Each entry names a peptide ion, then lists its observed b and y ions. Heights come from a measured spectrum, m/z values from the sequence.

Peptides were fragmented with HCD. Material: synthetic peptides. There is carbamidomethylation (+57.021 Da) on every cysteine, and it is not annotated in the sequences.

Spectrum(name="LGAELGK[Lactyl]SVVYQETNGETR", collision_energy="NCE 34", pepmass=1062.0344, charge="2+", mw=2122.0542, msms={171.11: (18, "b2"), 175.12: (21, "y1"), 242.15: (18, "b3"), 276.17: (23, "y2"), 371.19: (42, "b4"), 462.23: (11, "y4"), 484.28: (12, "b5"), 576.27: (13, "y5"), 677.32: (18, "y6"), 806.36: (21, "y7"), 934.42: (40, "y8"), 1097.49: (95, "y9"), 1196.55: (76, "y10"), 1295.62: (32, "y11"), 1382.65: (100, "y12"), 1582.77: (13, "y13"), 1639.79: (53, "y14"), 1752.88: (7, "y15")})

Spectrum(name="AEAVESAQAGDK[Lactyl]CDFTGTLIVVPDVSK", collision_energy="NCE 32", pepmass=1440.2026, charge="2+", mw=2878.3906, msms={147.11: (31, "y1"), 201.09: (2, "b2"), 234.14: (3, "y2"), 272.12: (6, "b3"), 333.21: (18, "y3"), 371.19: (11, "b4"), 448.24: (2, "y4"), 500.24: (16, "b5"), 545.29: (100, "y5"), 644.36: (65, "y6"), 658.30: (13, "b7"), 743.43: (23, "y7"), 856.51: (15, "y8"), 857.40: (18, "b9"), 2023.01: (3, "y18")})

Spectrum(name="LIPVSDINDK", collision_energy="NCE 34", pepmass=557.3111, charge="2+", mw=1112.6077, msms={147.11: (29, "y1"), 227.18: (23, "b2"), 262.14: (6, "y2"), 376.18: (17, "y3"), 444.23: (53, "y8++"), 489.27: (17, "y4"), 604.29: (5, "y5"), 691.33: (100, "y6"), 790.39: (35, "y7"), 852.48: (11, "b8"), 887.45: (57, "y8"), 1000.53: (8, "y9")})

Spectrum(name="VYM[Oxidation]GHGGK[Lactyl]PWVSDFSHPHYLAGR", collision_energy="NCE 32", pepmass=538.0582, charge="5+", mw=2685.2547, msms={175.12: (21, "y1"), 232.14: (2, "y2"), 263.14: (13, "b2"), 290.17: (2, "y5++"), 303.18: (14, "y3"), 306.81: (7, "b8+++"), 331.14: (1, "b6++"), 339.16: (2, "b9+++"), 358.70: (11, "y6++"), 395.54: (6, "y10+++"), 401.19: (11, "b10+++"), 407.22: (9, "y7++"), 410.17: (10, "b3"), 416.26: (8, "y4"), 434.21: (4, "b11+++"), 459.71: (21, "b8++"), 462.89: (4, "y12+++"), 463.22: (8, "b12+++"), 475.75: (19, "y8++"), 495.91: (6, "y13+++"), 508.24: (12, "b9++"), 519.27: (20, "y9++"), 579.32: (6, "y5"), 590.29: (12, "y15+++"), 592.80: (21, "y10++"), 601.28: (6, "b10++"), 604.25: (2, "b5"), 650.32: (20, "y11++"), 650.81: (11, "b11++"), 693.83: (100, "y12++"), 694.33: (50, "b12++"), 716.38: (12, "y6"), 743.37: (29, "y13++"), 751.84: (2, "b13++"), 813.44: (75, "y7"), 836.40: (14, "y14++"), 884.93: (2, "y15++"), 918.41: (44, "b8"), 950.50: (3, "y8"), 1037.53: (4, "y9"), 1201.55: (1, "b10")})

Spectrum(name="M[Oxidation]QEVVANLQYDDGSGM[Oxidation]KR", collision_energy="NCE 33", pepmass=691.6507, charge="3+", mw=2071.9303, msms={175.12: (37, "y1"), 276.10: (65, "b2"), 303.21: (9, "y2"), 326.17: (12, "y6++"), 383.68: (16, "y7++"), 405.14: (62, "b3"), 441.19: (9, "y8++"), 504.21: (34, "b4"), 507.27: (10, "y4"), 522.72: (22, "y9++"), 586.75: (11, "y10++"), 594.30: (5, "y5"), 603.28: (36, "b5"), 643.30: (9, "y11++"), 651.32: (54, "y6"), 674.32: (30, "b6"), 700.32: (10, "y12++"), 735.84: (32, "y13++"), 766.35: (34, "y7"), 785.37: (24, "y14++"), 788.36: (34, "b7"), 834.90: (10, "y15++"), 881.38: (70, "y8"), 899.43: (8, "y16++"), 901.44: (7, "b8"), 963.45: (8, "y17++"), 1044.44: (100, "y9"), 1172.50: (40, "y10"), 1285.58: (12, "y11"), 1399.63: (8, "y12"), 1470.66: (7, "y13")})

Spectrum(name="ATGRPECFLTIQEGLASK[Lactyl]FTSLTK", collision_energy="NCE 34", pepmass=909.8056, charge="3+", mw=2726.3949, msms={147.11: (45, "y1"), 173.09: (9, "b2"), 230.11: (11, "b3"), 248.16: (45, "y2"), 361.24: (19, "y3"), 386.21: (29, "b4"), 448.28: (51, "y4"), 492.27: (9, "y8++"), 549.32: (49, "y5"), 612.31: (23, "b6"), 696.39: (78, "y6"), 896.51: (38, "y7"), 983.54: (98, "y8"), 1054.58: (100, "y9"), 1167.66: (16, "y10"), 1224.68: (81, "y11"), 1353.73: (39, "y12"), 1481.78: (15, "y13"), 1560.75: (12, "b14")})